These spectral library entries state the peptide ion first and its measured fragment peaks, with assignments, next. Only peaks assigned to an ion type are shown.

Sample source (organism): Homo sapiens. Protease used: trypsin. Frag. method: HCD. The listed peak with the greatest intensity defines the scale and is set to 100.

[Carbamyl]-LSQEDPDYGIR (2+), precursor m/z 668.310
101.072,11.2% imm(Q);
102.055,4.2% imm(E);
129.102,100.0% a1;
136.076,12.9% imm(Y);
143.118,5.1% GI-CO internal;
157.097,26.9% b1;
171.113,3.3% GI internal;
175.119,26.1% y1;
213.087,4.6% DP internal;
216.098,19.3% SQ internal;
226.119,8.3% b2-H2O;
244.129,4.7% b2;
258.109,3.7% QE internal;
328.114,3.6% DPD internal;
345.224,7.5% y3;
360.686,4.4% y6 2+;
508.288,34.5% y4;
537.747,4.3% y9-H2O 2+;
623.317,3.7% y5;
720.366,65.2% y6;
835.393,9.5% y7;
964.433,8.9% y8;
1179.528,4.2% y10
Reliability: near certain